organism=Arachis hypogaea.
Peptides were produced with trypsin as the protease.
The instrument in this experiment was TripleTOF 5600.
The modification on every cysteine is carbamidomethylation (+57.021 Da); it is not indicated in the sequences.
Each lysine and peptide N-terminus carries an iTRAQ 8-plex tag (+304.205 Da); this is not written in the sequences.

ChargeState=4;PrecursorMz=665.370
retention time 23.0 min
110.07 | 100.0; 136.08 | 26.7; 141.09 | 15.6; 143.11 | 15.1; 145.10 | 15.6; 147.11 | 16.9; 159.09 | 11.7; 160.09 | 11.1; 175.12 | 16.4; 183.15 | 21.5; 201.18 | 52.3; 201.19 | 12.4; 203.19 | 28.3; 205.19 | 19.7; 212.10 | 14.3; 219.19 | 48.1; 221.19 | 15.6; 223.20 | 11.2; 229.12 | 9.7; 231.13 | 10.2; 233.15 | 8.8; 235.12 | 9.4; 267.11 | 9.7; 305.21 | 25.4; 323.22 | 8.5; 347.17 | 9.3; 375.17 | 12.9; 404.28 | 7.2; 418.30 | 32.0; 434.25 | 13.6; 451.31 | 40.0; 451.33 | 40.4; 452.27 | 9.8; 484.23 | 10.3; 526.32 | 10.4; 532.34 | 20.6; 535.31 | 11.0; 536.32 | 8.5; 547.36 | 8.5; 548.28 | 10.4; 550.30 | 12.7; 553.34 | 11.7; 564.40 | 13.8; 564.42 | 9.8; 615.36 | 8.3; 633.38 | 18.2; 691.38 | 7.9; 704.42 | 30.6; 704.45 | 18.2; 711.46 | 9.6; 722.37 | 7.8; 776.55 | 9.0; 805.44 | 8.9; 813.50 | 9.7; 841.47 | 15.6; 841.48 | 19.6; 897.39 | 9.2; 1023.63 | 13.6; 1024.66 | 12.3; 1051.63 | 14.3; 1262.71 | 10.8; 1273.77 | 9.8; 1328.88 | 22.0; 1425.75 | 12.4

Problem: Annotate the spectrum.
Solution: [(564.40, "y_2+ +LK"), (711.46, "y_3+ +F"), (418.30, "b_1+ +I"), (532.34, "b_2+ +N"), (633.38, "b_3+ +T"), (704.42, "b_4+ +A"), (841.48, "b_5+ +H"), (1051.63, "b_7+ +PI"), (526.32, "b_7++"), (1262.71, "b_9+ +PN"), (1425.75, "b_10+ +Y"), (375.17, "PNY internal"), (110.07, "imm. H"), (136.08, "imm. Y"), (305.21, "whole tag")]

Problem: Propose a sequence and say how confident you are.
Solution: INTAHPIPNYHEAANFLK [99%]